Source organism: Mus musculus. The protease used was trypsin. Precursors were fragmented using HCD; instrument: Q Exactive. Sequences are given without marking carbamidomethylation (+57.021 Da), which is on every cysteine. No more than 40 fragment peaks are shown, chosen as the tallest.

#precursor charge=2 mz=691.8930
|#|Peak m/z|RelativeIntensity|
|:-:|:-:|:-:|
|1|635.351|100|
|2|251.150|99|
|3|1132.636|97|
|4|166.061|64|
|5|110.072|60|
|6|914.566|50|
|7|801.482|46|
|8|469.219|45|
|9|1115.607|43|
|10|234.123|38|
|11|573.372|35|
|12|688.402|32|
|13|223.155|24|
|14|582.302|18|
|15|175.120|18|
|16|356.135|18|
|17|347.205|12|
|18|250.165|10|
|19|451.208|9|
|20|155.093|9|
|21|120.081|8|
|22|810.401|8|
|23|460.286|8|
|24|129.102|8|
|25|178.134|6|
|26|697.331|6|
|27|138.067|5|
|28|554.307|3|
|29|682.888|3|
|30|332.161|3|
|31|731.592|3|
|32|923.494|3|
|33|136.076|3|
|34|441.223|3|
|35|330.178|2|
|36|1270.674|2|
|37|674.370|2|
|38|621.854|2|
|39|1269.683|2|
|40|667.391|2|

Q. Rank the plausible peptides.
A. IHW(+31.99)LLDLITAR 0.90

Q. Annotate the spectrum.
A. 635.35 -> y10++, 251.15 -> b2, 1132.64 -> y9, 110.07 -> H immonium, 914.57 -> y8, 801.48 -> y7, 469.22 -> b3, 1115.61 -> y9-NH3, 573.37 -> y5, 688.40 -> y6, 223.16 -> a2, 582.30 -> b4, 175.12 -> y1, 356.14 -> internal-HW(+31.99), 347.21 -> y3, 451.21 -> b3-H2O, 460.29 -> y4, 554.31 -> a4, 682.89 -> p-H2O++, 332.16 -> internal-W(+31.99)L, 923.49 -> b7, 441.22 -> a3, 330.18 -> y3-NH3, 1269.68 -> y10

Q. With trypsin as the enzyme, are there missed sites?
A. None.